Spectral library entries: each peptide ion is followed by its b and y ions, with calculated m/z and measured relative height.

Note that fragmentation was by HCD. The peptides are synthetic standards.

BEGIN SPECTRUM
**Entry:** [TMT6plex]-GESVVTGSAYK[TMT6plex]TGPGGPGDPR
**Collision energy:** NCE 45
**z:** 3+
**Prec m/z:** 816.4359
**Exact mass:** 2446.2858
mz=175.119, intensity=45, id=y1
mz=272.172, intensity=100, id=y2
mz=287.192, intensity=4, id=b1
mz=416.234, intensity=9, id=b2
mz=503.266, intensity=15, id=b3
mz=602.335, intensity=14, id=b4
mz=701.403, intensity=8, id=b5
mz=769.435, intensity=1, id=b11++
mz=802.451, intensity=3, id=b6
mz=859.472, intensity=2, id=b7
mz=946.504, intensity=4, id=b8
mz=1017.541, intensity=3, id=b9
mz=1180.605, intensity=2, id=b10
END SPECTRUM

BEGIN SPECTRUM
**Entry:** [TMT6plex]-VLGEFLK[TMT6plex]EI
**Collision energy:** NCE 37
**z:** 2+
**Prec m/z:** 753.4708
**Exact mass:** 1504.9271
mz=329.239, intensity=100, id=b1
mz=442.323, intensity=40, id=b2
mz=499.344, intensity=16, id=b3
mz=618.402, intensity=39, id=y3
mz=623.402, intensity=44, id=b7++
mz=628.387, intensity=50, id=b4
mz=687.924, intensity=35, id=b8++
mz=731.486, intensity=22, id=y4
mz=775.455, intensity=32, id=b5
mz=878.555, intensity=26, id=y5
mz=888.539, intensity=27, id=b6
mz=1007.597, intensity=5, id=y6
mz=1064.619, intensity=40, id=y7
mz=1177.703, intensity=55, id=y8
END SPECTRUM

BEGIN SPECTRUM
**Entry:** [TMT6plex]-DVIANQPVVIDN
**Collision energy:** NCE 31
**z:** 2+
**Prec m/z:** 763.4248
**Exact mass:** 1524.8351
mz=133.061, intensity=12, id=y1
mz=248.088, intensity=26, id=y2
mz=345.197, intensity=3, id=b1
mz=361.172, intensity=13, id=y3
mz=444.266, intensity=9, id=b2
mz=460.240, intensity=5, id=y4
mz=557.350, intensity=32, id=b3
mz=628.387, intensity=22, id=b4
mz=656.361, intensity=9, id=y6
mz=742.430, intensity=25, id=b5
mz=870.488, intensity=100, id=b6
mz=967.541, intensity=2, id=b7
mz=1066.609, intensity=19, id=b8
mz=1165.678, intensity=12, id=b9
END SPECTRUM

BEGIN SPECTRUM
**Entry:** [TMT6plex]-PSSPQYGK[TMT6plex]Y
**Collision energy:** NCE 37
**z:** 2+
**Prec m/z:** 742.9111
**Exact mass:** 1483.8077
mz=414.255, intensity=29, id=b2
mz=501.287, intensity=49, id=b3
mz=539.339, intensity=11, id=y2
mz=596.361, intensity=32, id=y3
mz=652.374, intensity=22, id=b8++
mz=726.398, intensity=27, id=b5
mz=759.424, intensity=40, id=y4
mz=887.482, intensity=8, id=y5
mz=889.462, intensity=20, id=b6
mz=946.483, intensity=9, id=b7
mz=984.535, intensity=100, id=y6
mz=1071.567, intensity=23, id=y7
mz=1158.599, intensity=17, id=y8
END SPECTRUM

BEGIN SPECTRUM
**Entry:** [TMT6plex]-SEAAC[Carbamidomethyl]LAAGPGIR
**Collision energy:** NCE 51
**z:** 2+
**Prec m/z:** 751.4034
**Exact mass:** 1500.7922
mz=175.119, intensity=81, id=y1
mz=288.203, intensity=7, id=y2
mz=317.202, intensity=55, id=b1
mz=345.224, intensity=2, id=y3
mz=442.277, intensity=17, id=y4
mz=446.245, intensity=98, id=b2
mz=499.299, intensity=12, id=y5
mz=517.282, intensity=100, id=b3
mz=570.336, intensity=9, id=y6
mz=588.319, intensity=94, id=b4
mz=641.373, intensity=7, id=y7
mz=748.350, intensity=80, id=b5
mz=754.457, intensity=4, id=y8
mz=861.434, intensity=15, id=b6
mz=914.488, intensity=3, id=y9
mz=932.471, intensity=9, id=b7
mz=985.525, intensity=2, id=y10
mz=1003.508, intensity=2, id=b8
mz=1056.562, intensity=3, id=y11
END SPECTRUM

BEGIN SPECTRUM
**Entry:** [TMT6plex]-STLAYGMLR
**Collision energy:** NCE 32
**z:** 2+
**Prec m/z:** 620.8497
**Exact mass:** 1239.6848
mz=175.119, intensity=100, id=y1
mz=288.203, intensity=17, id=y2
mz=317.202, intensity=22, id=b1
mz=412.228, intensity=3, id=y7++
mz=418.250, intensity=25, id=b2
mz=419.243, intensity=5, id=y3
mz=476.265, intensity=10, id=y4
mz=531.334, intensity=36, id=b3
mz=602.371, intensity=72, id=b4
END SPECTRUM

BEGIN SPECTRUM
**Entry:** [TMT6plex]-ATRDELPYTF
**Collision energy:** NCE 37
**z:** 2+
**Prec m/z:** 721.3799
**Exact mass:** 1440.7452
mz=166.086, intensity=25, id=y1
mz=267.134, intensity=33, id=y2
mz=301.207, intensity=21, id=b1
mz=401.716, intensity=99, id=b5++
mz=430.197, intensity=2, id=y3
mz=458.258, intensity=41, id=b6++
mz=506.785, intensity=100, id=b7++
mz=527.250, intensity=12, id=y4
mz=558.356, intensity=4, id=b3
mz=588.317, intensity=47, id=b8++
mz=638.840, intensity=22, id=b9++
mz=640.334, intensity=3, id=y5
mz=673.383, intensity=21, id=b4
mz=802.426, intensity=52, id=b5
mz=915.510, intensity=34, id=b6
mz=1012.562, intensity=3, id=b7
mz=1040.505, intensity=2, id=y8
mz=1141.552, intensity=5, id=y9
mz=1175.626, intensity=11, id=b8
mz=1276.673, intensity=1, id=b9
END SPECTRUM

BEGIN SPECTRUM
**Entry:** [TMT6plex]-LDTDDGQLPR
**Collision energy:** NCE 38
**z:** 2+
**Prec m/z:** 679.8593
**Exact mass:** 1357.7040
mz=175.119, intensity=20, id=y1
mz=272.172, intensity=36, id=y2
mz=343.254, intensity=23, id=b1
mz=385.256, intensity=7, id=y3
mz=458.281, intensity=45, id=b2
mz=513.314, intensity=2, id=y4
mz=559.329, intensity=5, id=b3
mz=570.336, intensity=100, id=y5
mz=674.356, intensity=30, id=b4
mz=685.363, intensity=32, id=y6
mz=789.383, intensity=34, id=b5
mz=800.390, intensity=2, id=y7
mz=846.404, intensity=9, id=b6
mz=901.437, intensity=16, id=y8
mz=974.463, intensity=23, id=b7
mz=1016.464, intensity=9, id=y9
mz=1087.547, intensity=5, id=b8
END SPECTRUM

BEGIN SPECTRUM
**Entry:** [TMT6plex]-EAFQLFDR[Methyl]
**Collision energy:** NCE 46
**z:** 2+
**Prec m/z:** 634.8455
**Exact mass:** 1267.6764
mz=189.135, intensity=100, id=y1
mz=304.162, intensity=5, id=y2
mz=359.213, intensity=45, id=b1
mz=430.250, intensity=58, id=b2
mz=451.230, intensity=4, id=y3
mz=564.314, intensity=5, id=y4
mz=577.318, intensity=47, id=b3
mz=692.373, intensity=2, id=y5
mz=705.377, intensity=40, id=b4
mz=818.461, intensity=5, id=b5
mz=839.441, intensity=3, id=y6
mz=910.478, intensity=6, id=y7
mz=1080.556, intensity=1, id=b7
END SPECTRUM

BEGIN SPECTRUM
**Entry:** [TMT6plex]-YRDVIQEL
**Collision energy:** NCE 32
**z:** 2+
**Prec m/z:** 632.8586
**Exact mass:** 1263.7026
mz=132.102, intensity=16, id=y1
mz=261.145, intensity=5, id=y2
mz=382.219, intensity=14, id=b4++
mz=389.203, intensity=9, id=y3
mz=438.761, intensity=25, id=b5++
mz=502.790, intensity=79, id=b6++
mz=567.311, intensity=100, id=b7++
mz=601.356, intensity=9, id=y5
mz=664.362, intensity=22, id=b3
mz=763.430, intensity=7, id=b4
mz=872.484, intensity=2, id=y7
mz=876.514, intensity=21, id=b5
mz=1004.573, intensity=16, id=b6
END SPECTRUM

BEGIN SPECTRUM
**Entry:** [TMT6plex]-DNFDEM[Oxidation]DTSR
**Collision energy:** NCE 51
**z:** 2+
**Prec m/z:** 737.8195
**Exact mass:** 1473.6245
mz=175.119, intensity=100, id=y1
mz=262.151, intensity=60, id=y2
mz=345.197, intensity=81, id=b1
mz=363.199, intensity=82, id=y3
mz=435.169, intensity=1, id=y7++
mz=459.240, intensity=58, id=b2
mz=478.226, intensity=12, id=y4
mz=606.308, intensity=24, id=b3
mz=721.335, intensity=78, id=b4
mz=850.378, intensity=12, id=b5
END SPECTRUM

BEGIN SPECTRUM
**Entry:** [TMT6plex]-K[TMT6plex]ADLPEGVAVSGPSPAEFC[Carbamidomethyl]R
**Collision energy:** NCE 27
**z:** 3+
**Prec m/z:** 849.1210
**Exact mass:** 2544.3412
mz=175.119, intensity=2, id=y1
mz=335.150, intensity=2, id=y2
mz=387.250, intensity=42, id=b3++
mz=390.179, intensity=3, id=y6++
mz=443.792, intensity=13, id=b4++
mz=482.218, intensity=14, id=y3
mz=492.318, intensity=3, id=b5++
mz=510.732, intensity=5, id=y9++
mz=554.248, intensity=7, id=y10++
mz=556.839, intensity=14, id=b6++
mz=585.350, intensity=17, id=b7++
mz=603.782, intensity=3, id=y11++
mz=611.261, intensity=2, id=y4
mz=634.884, intensity=50, id=b8++
mz=639.301, intensity=3, id=y12++
mz=670.403, intensity=100, id=b9++
mz=719.937, intensity=87, id=b10++
mz=763.453, intensity=48, id=b11++
mz=773.492, intensity=7, id=b3
mz=779.350, intensity=13, id=y6
mz=791.964, intensity=26, id=b12++
mz=830.393, intensity=6, id=y16++
mz=866.383, intensity=2, id=y7
mz=884.006, intensity=7, id=b14++
mz=886.576, intensity=8, id=b4
mz=963.435, intensity=26, id=y8
mz=968.051, intensity=1, id=b16++
mz=1020.457, intensity=28, id=y9
mz=1032.573, intensity=3, id=b17++
mz=1107.489, intensity=49, id=y10
mz=1112.672, intensity=2, id=b6
mz=1169.693, intensity=1, id=b7
mz=1206.557, intensity=12, id=y11
mz=1268.761, intensity=3, id=b8
mz=1277.594, intensity=12, id=y12
mz=1376.663, intensity=1, id=y13
mz=1433.684, intensity=2, id=y14
mz=1438.867, intensity=2, id=b10
mz=1772.864, intensity=1, id=y17
END SPECTRUM